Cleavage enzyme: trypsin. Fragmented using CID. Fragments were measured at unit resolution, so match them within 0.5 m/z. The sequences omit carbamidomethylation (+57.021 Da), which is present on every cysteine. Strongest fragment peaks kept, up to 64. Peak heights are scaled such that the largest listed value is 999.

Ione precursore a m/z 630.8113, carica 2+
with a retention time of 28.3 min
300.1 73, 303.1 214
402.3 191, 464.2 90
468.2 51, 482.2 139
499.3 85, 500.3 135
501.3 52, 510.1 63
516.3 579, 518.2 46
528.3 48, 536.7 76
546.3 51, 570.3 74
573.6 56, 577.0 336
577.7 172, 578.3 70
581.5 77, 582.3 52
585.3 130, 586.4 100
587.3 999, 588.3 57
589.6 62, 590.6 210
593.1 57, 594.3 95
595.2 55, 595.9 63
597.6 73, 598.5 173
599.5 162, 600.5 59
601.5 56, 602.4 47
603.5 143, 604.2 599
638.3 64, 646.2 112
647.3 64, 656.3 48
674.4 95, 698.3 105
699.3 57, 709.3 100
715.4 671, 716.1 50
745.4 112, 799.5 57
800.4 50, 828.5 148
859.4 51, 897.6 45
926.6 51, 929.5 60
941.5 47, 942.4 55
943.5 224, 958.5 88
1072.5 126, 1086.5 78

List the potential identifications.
{"STES(fo)LQANVQR": 0.90}

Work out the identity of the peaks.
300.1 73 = b3-H2O, 303.1 214 = y2
402.3 191 = y3, 464.2 90 = ?
468.2 51 = ?, 482.2 139 = ?
499.3 85 = y4-NH3, 500.3 135 = ?
501.3 52 = ?, 510.1 63 = ?
516.3 579 = y4, 518.2 46 = ?
528.3 48 = ?, 536.7 76 = ?
546.3 51 = b5, 570.3 74 = y5-NH3
573.6 56 = ?, 577.0 336 = ?
577.7 172 = ?, 578.3 70 = ?
581.5 77 = ?, 582.3 52 = ?
585.3 130 = ?, 586.4 100 = ?
587.3 999 = y5, 588.3 57 = y5 iso1
589.6 62 = ?, 590.6 210 = ?
593.1 57 = ?, 594.3 95 = ?
595.2 55 = ?, 595.9 63 = ?
597.6 73 = ?, 598.5 173 = ?
599.5 162 = ?, 600.5 59 = ?
601.5 56 = ?, 602.4 47 = ?
603.5 143 = ?, 604.2 599 = ?
638.3 64 = ?, 646.2 112 = ?
647.3 64 = ?, 656.3 48 = b6-H2O
674.4 95 = b6, 698.3 105 = y6-NH3
699.3 57 = y6-NH3 iso1, 709.3 100 = ?
715.4 671 = y6, 716.1 50 = ?
745.4 112 = b7, 799.5 57 = ?
800.4 50 = ?, 828.5 148 = y7
859.4 51 = b8, 897.6 45 = ?
926.6 51 = y8-NH3, 929.5 60 = ?
941.5 47 = b9-NH3, 942.4 55 = ?
943.5 224 = y8, 958.5 88 = b9
1072.5 126 = y9, 1086.5 78 = b10

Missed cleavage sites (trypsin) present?
None.